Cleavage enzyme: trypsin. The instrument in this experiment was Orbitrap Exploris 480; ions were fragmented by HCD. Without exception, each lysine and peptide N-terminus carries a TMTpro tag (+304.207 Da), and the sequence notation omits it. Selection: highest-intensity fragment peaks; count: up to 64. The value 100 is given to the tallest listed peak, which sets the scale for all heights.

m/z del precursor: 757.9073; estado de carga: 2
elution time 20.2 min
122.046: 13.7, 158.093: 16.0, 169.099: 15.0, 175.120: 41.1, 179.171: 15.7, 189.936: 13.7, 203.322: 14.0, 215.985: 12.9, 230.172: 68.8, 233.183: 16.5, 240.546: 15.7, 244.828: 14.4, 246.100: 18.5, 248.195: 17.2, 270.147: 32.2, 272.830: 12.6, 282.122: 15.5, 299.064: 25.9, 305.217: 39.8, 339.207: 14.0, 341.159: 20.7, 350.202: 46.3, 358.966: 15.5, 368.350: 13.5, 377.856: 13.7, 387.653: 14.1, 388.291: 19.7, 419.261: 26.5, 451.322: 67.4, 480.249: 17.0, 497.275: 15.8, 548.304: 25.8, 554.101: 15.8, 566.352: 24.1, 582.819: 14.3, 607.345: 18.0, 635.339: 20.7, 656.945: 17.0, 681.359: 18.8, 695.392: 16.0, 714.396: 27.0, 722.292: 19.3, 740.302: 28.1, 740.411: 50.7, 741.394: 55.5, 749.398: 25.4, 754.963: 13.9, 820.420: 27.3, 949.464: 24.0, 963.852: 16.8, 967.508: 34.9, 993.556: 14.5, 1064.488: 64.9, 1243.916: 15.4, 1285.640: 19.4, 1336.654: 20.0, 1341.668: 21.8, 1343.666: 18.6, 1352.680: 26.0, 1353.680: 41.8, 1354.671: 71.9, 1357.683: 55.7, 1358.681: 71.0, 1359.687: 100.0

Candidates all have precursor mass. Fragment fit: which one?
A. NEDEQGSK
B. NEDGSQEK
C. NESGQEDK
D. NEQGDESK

Candidate C. How many b and y ions match? 5 for A, 5 for B, 10 for C and 5 for D.

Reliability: 0.99
Annotated peaks: 305.217 (cleaved tag), 419.261 (b1), 451.322 (y1), 548.304 (b2), 566.352 (y2), 607.345 (a3), 635.339 (b3), 695.392 (y3), 749.398 (p-NH3++), 820.420 (b5), 949.464 (b6), 967.508 (y6), 1064.488 (b7)